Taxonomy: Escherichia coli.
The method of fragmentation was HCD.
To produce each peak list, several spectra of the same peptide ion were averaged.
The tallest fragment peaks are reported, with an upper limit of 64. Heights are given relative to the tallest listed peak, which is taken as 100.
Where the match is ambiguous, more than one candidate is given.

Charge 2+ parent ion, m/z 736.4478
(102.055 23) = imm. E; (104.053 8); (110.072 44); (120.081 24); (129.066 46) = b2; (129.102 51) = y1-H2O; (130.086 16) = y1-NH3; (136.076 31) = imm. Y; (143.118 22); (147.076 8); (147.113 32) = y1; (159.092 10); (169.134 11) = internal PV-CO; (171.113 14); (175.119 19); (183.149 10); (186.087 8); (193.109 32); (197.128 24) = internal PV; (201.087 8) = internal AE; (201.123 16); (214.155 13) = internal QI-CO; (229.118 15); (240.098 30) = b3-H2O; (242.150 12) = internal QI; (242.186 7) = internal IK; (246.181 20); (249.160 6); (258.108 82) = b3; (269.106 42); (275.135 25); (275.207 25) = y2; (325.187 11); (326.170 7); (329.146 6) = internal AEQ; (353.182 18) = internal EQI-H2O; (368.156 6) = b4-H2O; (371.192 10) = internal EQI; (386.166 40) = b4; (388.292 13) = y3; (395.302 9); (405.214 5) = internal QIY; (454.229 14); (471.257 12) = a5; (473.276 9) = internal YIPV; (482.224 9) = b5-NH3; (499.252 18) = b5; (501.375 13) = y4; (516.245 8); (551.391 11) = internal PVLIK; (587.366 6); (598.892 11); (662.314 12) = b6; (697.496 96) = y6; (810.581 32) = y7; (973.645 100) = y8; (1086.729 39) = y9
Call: GAEQIYIPVLIKK (confidence 99%)
Formula: C70H118N16O18; Calculated mass: 1470.8810 Da; Intensity explained: 69%; Bond coverage: 10 of 12; Source protein: Tryptophanase (tnaA, P0A853); Position in protein: 104-116; Species: Escherichia coli